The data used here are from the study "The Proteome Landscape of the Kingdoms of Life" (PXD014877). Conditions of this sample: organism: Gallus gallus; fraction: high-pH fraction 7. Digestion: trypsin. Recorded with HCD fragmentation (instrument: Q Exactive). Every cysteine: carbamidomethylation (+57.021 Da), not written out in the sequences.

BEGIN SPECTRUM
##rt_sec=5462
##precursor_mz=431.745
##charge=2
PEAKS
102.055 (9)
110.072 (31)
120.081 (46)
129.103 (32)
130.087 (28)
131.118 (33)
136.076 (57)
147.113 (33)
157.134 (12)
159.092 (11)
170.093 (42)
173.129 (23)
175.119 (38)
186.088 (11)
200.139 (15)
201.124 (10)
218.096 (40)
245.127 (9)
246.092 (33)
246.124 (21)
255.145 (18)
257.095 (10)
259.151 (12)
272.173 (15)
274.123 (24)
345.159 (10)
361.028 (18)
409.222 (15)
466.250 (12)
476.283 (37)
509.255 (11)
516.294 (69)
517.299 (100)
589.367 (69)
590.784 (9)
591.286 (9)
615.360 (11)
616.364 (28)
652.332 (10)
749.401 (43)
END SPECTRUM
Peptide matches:
1. LCLTLSR [98%]
Modifications: only the fixed ones
Bond coverage: 4 of 6
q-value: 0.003
Stretches of unproven order: T4-S6
Assignments: 175.12 (y1), 245.13 (y2-17), 246.12 (a2), 274.12 (b2), 476.28 (y4), 589.37 (y5), 749.40 (y6)